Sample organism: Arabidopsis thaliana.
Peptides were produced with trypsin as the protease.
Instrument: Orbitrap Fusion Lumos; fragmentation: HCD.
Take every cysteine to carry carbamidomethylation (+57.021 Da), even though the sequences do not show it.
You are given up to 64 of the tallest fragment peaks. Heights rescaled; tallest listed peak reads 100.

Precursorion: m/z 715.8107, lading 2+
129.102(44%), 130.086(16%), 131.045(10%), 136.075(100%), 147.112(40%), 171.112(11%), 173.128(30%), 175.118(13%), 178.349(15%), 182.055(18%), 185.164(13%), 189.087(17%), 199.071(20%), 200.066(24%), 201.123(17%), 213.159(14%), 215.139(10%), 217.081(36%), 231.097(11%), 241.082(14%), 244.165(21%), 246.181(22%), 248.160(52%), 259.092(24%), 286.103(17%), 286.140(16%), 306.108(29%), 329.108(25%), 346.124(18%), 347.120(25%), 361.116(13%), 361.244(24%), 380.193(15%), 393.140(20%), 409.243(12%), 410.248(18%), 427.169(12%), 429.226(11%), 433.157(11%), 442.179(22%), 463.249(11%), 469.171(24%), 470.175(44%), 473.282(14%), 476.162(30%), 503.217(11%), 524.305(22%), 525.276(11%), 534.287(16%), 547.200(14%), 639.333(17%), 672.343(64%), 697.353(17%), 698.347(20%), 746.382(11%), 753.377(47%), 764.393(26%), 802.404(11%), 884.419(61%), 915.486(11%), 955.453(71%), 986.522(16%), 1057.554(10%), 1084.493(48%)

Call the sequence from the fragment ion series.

The precursor sits at m/z 715.8107 with charge 2+, so the neutral mass is 1429.607 Da.

y-ion series, C-terminus onward, starting at 19.018 (water plus a proton):
y1 147.112: +128.094 = K
y2 248.160: +101.048 = T
y3 361.244: +113.084 = L/I
y4 524.305: +163.061 = Y
y5 639.333: +115.028 = D
y6 753.377: +114.044 = N
y7 884.419: +131.042 = M
y8 955.453: +71.034 = A
y9 1084.493: +129.040 = E
Final y -> MH+: 346.12 = a gap that could be C(+57.02) + W

b series, reading in from the N-terminus, initial value a proton (1.007):
b1 131.045: +130.038 = S with the terminal +43.01
b3 347.120: +216.075 = a gap that could be D + T, or E + S
b4 476.162: +129.042 = E
b5 547.200: +71.038 = A

The steps fix [Carbamyl]-S[gap 216.075]EAMNDYLTK, where a mass stands for residues that they leave open. I and L are not distinguished.

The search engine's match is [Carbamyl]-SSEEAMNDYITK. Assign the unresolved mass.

Gap 216.075 -> SE (216.075)
Peptide mass: 1429.603 Da (calculated).

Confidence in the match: 0.90
Explained peaks: 129.102 = y1-H2O, 130.086 = y1-NH3, 131.045 = b1, 136.075 = imm(Y), 147.112 = y1, 189.087 = internal SE-CO, 199.071 = internal SE-H2O, 200.066 = b2-H2O, 215.139 = internal IT, 217.081 = internal SE, 231.097 = internal EE-CO, 241.082 = internal EE-H2O, 248.160 = y2, 259.092 = internal EE, 329.108 = b3-H2O, 346.124 = internal SEE, 347.120 = b3, 361.116 = internal MND, 361.244 = y3, 393.140 = internal NDY, 476.162 = b4, 524.305 = y4, 547.200 = b5, 639.333 = y5, 753.377 = y6, 884.419 = y7, 955.453 = y8, 1084.493 = y9